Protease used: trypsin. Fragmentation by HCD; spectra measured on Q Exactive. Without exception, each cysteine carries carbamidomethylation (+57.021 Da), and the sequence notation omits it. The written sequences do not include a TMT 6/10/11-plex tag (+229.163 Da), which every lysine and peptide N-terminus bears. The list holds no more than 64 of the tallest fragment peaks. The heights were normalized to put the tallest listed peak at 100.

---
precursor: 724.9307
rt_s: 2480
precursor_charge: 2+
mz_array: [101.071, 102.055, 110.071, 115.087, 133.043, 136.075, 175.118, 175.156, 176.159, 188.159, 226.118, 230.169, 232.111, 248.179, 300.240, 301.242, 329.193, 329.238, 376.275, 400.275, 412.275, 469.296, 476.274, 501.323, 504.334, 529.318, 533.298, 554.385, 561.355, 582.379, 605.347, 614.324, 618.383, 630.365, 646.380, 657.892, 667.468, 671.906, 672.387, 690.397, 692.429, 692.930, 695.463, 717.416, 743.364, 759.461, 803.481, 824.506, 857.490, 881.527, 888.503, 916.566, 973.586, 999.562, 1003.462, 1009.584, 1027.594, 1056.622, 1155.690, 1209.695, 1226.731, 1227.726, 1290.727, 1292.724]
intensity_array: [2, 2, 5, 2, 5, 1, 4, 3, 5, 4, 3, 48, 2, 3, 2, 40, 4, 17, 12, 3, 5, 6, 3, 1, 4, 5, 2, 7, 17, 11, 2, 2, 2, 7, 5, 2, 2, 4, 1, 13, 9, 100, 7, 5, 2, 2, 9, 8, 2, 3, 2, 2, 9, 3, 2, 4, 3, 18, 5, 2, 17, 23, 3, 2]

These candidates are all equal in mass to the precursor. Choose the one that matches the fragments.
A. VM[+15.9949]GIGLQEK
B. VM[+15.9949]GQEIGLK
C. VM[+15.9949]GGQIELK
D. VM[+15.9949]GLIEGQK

The answer is VM[+15.9949]GLIEGQK, option D. Compare the matched b and y ions: 8 for A, 6 for B, 6 for C and 13 for D.

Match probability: 0.99
Assigned peaks:
| m/z | ion |
|---|---|
| 692.930 | precursor-CH4SO^2 |
| 230.169 | cleaved tag |
| 301.242 | a1 |
| 1056.622 | y8-CH4SO |
| 329.238 | b1 |
| 561.355 | y3 |
| 690.397 | y4 |
| 376.275 | y1 |
| 582.379 | b4-CH4SO |
| 973.586 | y7 |
| 803.481 | y5 |
| 824.506 | b6-CH4SO |
| 695.463 | b5-CH4SO |
| 469.296 | b3-CH4SO |
| 646.380 | b4 |
| 412.275 | b2-CH4SO |
| 1009.584 | b8-CH4SO |
| 504.334 | y2 |
| 881.527 | b7-CH4SO |
| 476.274 | b2 |
| 759.461 | b5 |
| 618.383 | a4 |
| 888.503 | b6 |
| 101.071 | Q immonium |
| 102.055 | E immonium |
| 916.566 | y6 |
| 533.298 | b3 |
| 672.387 | y4-H2O |